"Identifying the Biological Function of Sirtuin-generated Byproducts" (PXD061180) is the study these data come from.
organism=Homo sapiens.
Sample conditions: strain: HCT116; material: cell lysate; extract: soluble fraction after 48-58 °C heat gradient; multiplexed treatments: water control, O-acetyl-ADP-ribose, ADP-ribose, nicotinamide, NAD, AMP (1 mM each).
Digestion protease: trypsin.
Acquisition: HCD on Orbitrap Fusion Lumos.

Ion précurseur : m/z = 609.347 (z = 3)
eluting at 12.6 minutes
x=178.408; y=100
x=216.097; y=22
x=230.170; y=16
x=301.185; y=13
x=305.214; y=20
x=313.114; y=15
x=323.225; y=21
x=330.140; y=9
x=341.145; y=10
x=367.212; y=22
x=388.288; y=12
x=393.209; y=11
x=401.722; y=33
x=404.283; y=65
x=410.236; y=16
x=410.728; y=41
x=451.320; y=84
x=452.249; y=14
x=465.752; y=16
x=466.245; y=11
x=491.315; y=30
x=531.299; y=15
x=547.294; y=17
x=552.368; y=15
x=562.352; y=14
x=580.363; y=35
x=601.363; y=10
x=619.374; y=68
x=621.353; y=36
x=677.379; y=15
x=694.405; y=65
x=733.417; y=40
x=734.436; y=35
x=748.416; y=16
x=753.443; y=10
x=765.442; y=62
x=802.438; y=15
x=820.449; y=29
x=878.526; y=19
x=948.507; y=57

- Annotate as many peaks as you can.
  451.32 y1 +K[TMTpro]; 580.36 y2 +E; 694.41 y3 +N; 765.44 y4 +A; 878.53 y5 +L; 404.28 b1 +[TMTpro]-V; 491.32 b2 +S; 619.37 b3 +Q; 733.42 b4 +N; 820.45 b5 +S; 948.51 b6 +Q; 562.35 y2-H2O; 677.38 y3-NH3; 748.42 y4-NH3; 601.36 b3-H2O; 802.44 b5-H2O; 216.10 internal SQ; 330.14 internal SQN; 305.21 tag ion

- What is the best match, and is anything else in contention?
  [TMTpro]-VSQNSQLANEK[TMTpro]
Assignment confidence: 0.99

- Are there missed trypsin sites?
  None were missed.